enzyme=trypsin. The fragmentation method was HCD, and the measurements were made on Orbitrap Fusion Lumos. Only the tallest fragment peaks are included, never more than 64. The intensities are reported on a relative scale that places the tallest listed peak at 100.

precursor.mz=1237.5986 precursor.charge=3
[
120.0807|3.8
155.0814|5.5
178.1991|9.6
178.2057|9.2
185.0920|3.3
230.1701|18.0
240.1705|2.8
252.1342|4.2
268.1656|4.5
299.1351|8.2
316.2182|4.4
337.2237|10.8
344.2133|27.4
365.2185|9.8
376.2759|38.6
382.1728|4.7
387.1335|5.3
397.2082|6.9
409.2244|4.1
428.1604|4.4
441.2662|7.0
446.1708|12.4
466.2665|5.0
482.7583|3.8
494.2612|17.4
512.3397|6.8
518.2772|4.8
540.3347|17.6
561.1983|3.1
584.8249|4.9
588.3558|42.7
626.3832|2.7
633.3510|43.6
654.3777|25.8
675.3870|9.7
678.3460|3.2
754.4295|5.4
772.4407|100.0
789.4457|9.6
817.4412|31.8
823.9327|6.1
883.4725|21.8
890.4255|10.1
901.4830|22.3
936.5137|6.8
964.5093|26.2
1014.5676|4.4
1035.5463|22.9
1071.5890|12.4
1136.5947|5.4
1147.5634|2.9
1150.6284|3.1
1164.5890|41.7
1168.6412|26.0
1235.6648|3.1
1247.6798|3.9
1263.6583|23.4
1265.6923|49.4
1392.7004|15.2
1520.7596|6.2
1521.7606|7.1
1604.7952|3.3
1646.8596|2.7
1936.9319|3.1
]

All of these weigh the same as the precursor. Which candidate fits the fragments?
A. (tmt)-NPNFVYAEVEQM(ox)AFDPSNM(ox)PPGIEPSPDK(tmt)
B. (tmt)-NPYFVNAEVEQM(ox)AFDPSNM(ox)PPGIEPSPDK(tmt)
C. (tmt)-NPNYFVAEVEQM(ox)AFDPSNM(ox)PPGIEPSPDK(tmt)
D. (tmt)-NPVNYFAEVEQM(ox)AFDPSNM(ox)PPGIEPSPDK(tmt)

Choice D, (tmt)-NPVNYFAEVEQM(ox)AFDPSNM(ox)PPGIEPSPDK(tmt). Matched b and y ions stand at 19 for A, 19 for B, 19 for C and 22 for D.

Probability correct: 0.99
Assignments: 120.0807 -> imm(F), 155.0814 -> internal PG, 185.0920 -> internal PS, 230.1701 -> whole tag, 252.1342 -> internal PPG, 268.1656 -> internal PGI, 299.1351 -> internal PSN, 316.2182 -> a1, 344.2133 -> b1, 365.2185 -> internal PPGI, 376.2759 -> y1, 397.2082 -> internal PGIE, 441.2662 -> b2, 446.1708 -> internal PSNM(ox), 494.2612 -> internal PPGIE, 512.3397 -> a3, 540.3347 -> b3, 584.8249 -> y9^2+, 588.3558 -> y3, 626.3832 -> a4, 633.3510 -> y10^2+, 654.3777 -> b4, 675.3870 -> y4, 754.4295 -> y5-18, 772.4407 -> y5, 789.4457 -> a5, 817.4412 -> b5, 883.4725 -> y6-18, 901.4830 -> y6, 936.5137 -> a6, 964.5093 -> b6, 1014.5676 -> y7, 1035.5463 -> b7, 1071.5890 -> y8, 1136.5947 -> a8, 1147.5634 -> b8-17, 1150.6284 -> y9-18, 1164.5890 -> b8, 1168.6412 -> y9, 1235.6648 -> a9, 1247.6798 -> y10-18, 1263.6583 -> b9, 1265.6923 -> y10, 1392.7004 -> b10, 1520.7596 -> b11, 1521.7606 -> b11 isotope, 1646.8596 -> y14-64, 1936.9319 -> b15-64